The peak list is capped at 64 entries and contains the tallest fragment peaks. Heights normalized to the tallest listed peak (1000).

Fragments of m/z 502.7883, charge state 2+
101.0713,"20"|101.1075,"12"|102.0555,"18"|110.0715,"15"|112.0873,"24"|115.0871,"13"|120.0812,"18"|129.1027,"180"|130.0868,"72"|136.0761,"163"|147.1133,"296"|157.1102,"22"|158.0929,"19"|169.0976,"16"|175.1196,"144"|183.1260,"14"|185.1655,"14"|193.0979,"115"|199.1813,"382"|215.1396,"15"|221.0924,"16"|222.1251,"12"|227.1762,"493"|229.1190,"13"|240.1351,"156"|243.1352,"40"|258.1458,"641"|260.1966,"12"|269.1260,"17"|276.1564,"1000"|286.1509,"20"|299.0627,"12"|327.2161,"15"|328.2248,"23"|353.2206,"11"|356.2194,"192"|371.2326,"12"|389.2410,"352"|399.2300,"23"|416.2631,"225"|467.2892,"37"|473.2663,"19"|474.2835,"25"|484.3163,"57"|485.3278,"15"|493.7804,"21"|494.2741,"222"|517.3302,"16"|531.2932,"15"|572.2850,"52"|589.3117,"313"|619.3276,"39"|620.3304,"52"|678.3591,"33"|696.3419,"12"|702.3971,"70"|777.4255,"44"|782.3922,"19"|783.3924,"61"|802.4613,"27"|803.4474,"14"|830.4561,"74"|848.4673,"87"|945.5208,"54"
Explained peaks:
y1+ 175.1196
y3+ 416.2631
y4+ 531.2932
y5+ 678.3591
y6+ 777.4255
y7+ 848.4673
b3+ 327.2161
b4+ 474.2835
b5+ 589.3117
b6+ 702.3971
b7+ 830.4561
y1-H2O+ 157.1102
y1-NH3+ 158.0929
y2-NH3+ 286.1509
b5-NH3+ 572.2850
a7+ 802.4613
precursor-H2O++ 493.7804
precursor-NH3++ 494.2741
Q immonium 101.0713
R-NH3 immonium 112.0873
F immonium 120.0812
Interpretation: RAVFDLQR (very strong)
PTMs: none
Formula: C44H73N15O12
Monoisotopic mass: 1003.5563 Da
Bond coverage: 7 of 7
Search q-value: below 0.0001
Organism: Nitratidesulfovibrio vulgaris
Measured neutral mass: 1003.562 Da

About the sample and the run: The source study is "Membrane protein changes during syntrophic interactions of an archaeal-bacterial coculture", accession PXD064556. Species listed for the study: Nitratidesulfovibrio vulgaris str. Hildenborough and Methanococcus maripaludis S2. Recorded for this sample: material: whole cells; medium: CCMA medium, anaerobic, 37 °C; time: stationary phase. Proteolysis: trypsin. Instrument: Orbitrap Exploris 480 (fragmentation by HCD).